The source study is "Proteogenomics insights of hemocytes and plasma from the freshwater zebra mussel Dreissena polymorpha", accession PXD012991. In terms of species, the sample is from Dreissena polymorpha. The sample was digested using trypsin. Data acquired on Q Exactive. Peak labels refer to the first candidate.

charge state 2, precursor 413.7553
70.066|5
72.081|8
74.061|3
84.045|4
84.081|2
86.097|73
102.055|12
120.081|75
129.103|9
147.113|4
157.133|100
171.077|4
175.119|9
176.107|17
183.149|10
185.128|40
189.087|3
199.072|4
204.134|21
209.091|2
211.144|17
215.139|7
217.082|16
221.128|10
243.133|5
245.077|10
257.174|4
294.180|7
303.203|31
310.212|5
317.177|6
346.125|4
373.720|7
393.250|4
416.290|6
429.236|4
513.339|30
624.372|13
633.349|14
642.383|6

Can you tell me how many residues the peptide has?
8 residues.

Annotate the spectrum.
70.066 [immonium P]; 72.081 [immonium V]; 84.045 [immonium E-18]; 84.081 [immonium K-17]; 86.097 [immonium L/I]; 102.055 [immonium E]; 129.103 [y1-18]; 147.113 [y1]; 157.133 [a2]; 183.149 [int. PI-28]; 185.128 [b2]; 204.134 [y2]; 211.144 [int. PI]; 215.139 [int. LE-28]; 243.133 [int. LE]; 257.174 [y5^2]; 303.203 [y3]; 310.212 [int. PIV]; 416.290 [y4]; 513.339 [y5]; 624.372 [y6-18]; 642.383 [y6]

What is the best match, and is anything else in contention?
* ALEPIVGK	99%